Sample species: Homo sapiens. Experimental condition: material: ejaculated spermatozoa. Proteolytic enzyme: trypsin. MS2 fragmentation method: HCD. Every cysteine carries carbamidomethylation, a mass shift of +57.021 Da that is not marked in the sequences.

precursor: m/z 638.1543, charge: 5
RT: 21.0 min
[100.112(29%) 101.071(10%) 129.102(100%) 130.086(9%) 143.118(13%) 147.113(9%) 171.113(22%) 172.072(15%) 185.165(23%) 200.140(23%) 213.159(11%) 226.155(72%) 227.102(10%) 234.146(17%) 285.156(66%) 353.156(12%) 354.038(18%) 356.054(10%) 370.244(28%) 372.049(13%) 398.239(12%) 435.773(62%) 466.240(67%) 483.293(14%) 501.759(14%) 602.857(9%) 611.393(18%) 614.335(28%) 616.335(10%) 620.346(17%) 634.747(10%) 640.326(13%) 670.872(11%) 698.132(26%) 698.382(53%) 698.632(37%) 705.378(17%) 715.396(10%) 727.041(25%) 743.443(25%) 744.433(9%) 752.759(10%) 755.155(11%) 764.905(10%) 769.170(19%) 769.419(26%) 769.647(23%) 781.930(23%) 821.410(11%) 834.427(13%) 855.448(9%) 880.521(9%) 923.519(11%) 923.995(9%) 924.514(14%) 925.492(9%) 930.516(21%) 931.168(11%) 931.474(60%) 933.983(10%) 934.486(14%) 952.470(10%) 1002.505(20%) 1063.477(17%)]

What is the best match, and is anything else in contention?
LGNIPKASVKPSQPKEGDIPKAPEETIQSK (confident)

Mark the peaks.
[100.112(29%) [?] 101.071(10%) [imm(Q)] 129.102(100%) [y1-18] 130.086(9%) [y1-17] 143.118(13%) [a2] 147.113(9%) [y1] 171.113(22%) [b2] 172.072(15%) [?] 185.165(23%) [?] 200.140(23%) [?] 213.159(11%) [?] 226.155(72%) [?] 227.102(10%) [?] 234.146(17%) [y2] 285.156(66%) [b3] 353.156(12%) [?] 354.038(18%) [?] 356.054(10%) [?] 370.244(28%) [a4] 372.049(13%) [?] 398.239(12%) [b4] 435.773(62%) [?] 466.240(67%) [y8^2] 483.293(14%) [int(PKASV)] 501.759(14%) [y9^2] 602.857(9%) [?] 611.393(18%) [?] 614.335(28%) [y11^2] 616.335(10%) [b18^3] 620.346(17%) [?] 634.747(10%) [precursor-17^5] 640.326(13%) [int(PKEGDI)] 670.872(11%) [y12^2] 698.132(26%) [?] 698.382(53%) [?] 698.632(37%) [?] 705.378(17%) [y6] 715.396(10%) [?] 727.041(25%) [y20^3] 743.443(25%) [?] 744.433(9%) [?] 752.759(10%) [b22^3] 755.155(11%) [?] 764.905(10%) [?] 769.170(19%) [?] 769.419(26%) [?] 769.647(23%) [?] 781.930(23%) [?] 821.410(11%) [y15^2] 834.427(13%) [y7] 855.448(9%) [y24^3] 880.521(9%) [b9] 923.519(11%) [?] 923.995(9%) [b18^2] 924.514(14%) [?] 925.492(9%) [y17-17^2] 930.516(21%) [y26^3] 931.168(11%) [?] 931.474(60%) [y8] 933.983(10%) [y17^2] 934.486(14%) [y17^2+i] 952.470(10%) [?] 1002.505(20%) [y9] 1063.477(17%) [?]]

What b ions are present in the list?
b2, b3, b4, b9, b18 and b22.

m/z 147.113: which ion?
For m/z 147.113, the assignment is y1: the last residue (K), charge 1+.

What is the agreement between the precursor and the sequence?
The error is +1.7 ppm, given a calculated m/z of 638.1532.

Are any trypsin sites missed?
Number missed: 3, directly after K6, K15 and K21.